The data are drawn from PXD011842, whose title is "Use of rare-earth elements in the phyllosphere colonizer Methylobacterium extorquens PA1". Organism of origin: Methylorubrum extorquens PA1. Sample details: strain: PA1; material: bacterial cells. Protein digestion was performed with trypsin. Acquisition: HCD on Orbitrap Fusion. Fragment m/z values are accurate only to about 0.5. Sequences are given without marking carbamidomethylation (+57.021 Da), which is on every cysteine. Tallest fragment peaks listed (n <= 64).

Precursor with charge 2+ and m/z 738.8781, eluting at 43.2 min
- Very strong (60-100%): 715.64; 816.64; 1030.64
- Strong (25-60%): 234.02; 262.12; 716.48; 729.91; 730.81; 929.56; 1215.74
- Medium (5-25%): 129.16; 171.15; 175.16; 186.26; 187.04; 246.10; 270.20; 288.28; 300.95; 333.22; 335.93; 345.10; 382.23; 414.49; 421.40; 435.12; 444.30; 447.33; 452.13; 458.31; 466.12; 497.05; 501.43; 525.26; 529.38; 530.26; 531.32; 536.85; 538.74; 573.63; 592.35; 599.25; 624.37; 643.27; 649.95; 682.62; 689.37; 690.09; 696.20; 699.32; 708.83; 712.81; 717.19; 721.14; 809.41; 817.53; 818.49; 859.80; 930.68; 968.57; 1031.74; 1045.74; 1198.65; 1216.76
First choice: CTGQTLTGEAIVAR, confident
Mods: only the fixed ones | Calculated monoisotopic mass: 1475.7402 Da | Share of listed intensity explained: 56% | Cleavages seen: 9 of 13 | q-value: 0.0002 | Order not fixed by the main ion series: C1-T2, G3-Q4, G8-E9, I11-V12
Peak annotations: y8 at 816.64; y7 at 715.64; y10 at 1030.64; y9 at 929.56; precursor-H2O^2 at 729.91; a2 at 234.02; b2 at 262.12; y12 at 1215.74; y7+i at 716.48; b4 at 447.33; y9+i at 930.68; b5-H2O at 530.26; y4 at 458.31; y12+i at 1216.76; y8+i at 817.53; y12-NH3 at 1198.65; y1 at 175.16; y10+i at 1031.74; b6-H2O at 643.27; y2 at 246.10; y5 at 529.38